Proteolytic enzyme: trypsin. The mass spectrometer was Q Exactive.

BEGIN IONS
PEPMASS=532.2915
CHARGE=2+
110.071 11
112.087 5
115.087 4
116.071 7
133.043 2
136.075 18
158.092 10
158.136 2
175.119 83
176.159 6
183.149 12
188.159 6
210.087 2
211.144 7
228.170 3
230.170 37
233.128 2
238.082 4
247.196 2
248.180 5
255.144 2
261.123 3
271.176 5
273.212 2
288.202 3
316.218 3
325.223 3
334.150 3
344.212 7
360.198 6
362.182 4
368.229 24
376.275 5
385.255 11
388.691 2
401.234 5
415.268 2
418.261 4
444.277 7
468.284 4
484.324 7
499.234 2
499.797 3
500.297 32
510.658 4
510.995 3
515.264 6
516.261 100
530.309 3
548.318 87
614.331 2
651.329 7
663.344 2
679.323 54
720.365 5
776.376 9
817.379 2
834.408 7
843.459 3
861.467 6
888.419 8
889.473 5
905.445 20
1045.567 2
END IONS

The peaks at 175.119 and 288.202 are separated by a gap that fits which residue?
Gap: 113.083 | Match: leucine or isoleucine (L/I) | Residue mass: 113.084

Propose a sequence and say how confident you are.
[TMT6plex]-NGDYPIR
Est. probability: 0.99

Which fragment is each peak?
516.261 is b3, 548.318 is y4, 175.119 is y1, 679.323 is b4, 230.170 is whole tag, 368.229 is y3-17, 136.075 is immonium Y, 183.149 is internal PI-28, 385.255 is y3, 158.092 is y1-17, 776.376 is b5, 651.329 is a4, 211.144 is internal PI, 344.212 is b1, 112.087 is immonium R-17, 401.234 is b2, 720.365 is y6, 271.176 is y2-17, 261.123 is internal YP, 288.202 is y2, 316.218 is a1, 530.309 is y4-18, 499.234 is b3-17, 233.128 is internal YP-28, 663.344 is y5

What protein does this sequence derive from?
Tight junction protein ZO-1 (NEMVEDRAFT_v1g242549, A7S398), residues 564 to 570.

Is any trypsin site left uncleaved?
Count: 0.

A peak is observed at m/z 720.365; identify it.
That's y6 at m/z 720.365, in other words the last 6 residues (GDYPIR), charge 1+.